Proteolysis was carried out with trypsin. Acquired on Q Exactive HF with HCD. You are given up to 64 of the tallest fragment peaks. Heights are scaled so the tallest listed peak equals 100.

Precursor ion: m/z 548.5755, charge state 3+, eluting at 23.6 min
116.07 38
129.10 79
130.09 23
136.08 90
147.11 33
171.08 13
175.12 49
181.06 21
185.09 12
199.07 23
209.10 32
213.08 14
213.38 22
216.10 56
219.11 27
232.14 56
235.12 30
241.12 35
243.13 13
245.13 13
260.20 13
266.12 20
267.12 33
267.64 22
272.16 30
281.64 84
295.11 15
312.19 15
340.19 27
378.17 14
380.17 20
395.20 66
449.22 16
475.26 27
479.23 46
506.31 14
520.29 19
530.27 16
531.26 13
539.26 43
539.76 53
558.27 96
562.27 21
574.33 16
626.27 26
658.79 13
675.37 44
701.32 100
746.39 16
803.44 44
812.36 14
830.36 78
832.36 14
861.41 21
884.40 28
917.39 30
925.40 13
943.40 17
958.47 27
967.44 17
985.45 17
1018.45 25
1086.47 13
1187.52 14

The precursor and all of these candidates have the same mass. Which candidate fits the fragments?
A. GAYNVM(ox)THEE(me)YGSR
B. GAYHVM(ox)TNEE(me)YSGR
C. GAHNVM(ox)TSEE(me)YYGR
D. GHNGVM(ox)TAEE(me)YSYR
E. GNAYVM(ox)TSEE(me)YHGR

GAHNVM(ox)TSEE(me)YYGR, option C. Counting the matched b and y ions gives 1 for A, 2 for B, 14 for C, 1 for D and 3 for E.

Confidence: probable, 90%
Peaks accounted for: 175.12 = y1, 232.14 = y2, 395.20 = y3, 558.27 = y4, 701.32 = y5, 830.36 = y6, 917.39 = y7, 1018.45 = y8, 266.12 = b3, 380.17 = b4, 479.23 = b5, 626.27 = b6, 943.40 = b9, 1086.47 = b10, 378.17 = y3-NH3, 812.36 = y6-H2O, 562.27 = b6-CH4SO, 925.40 = b9-H2O, 136.08 = immonium Y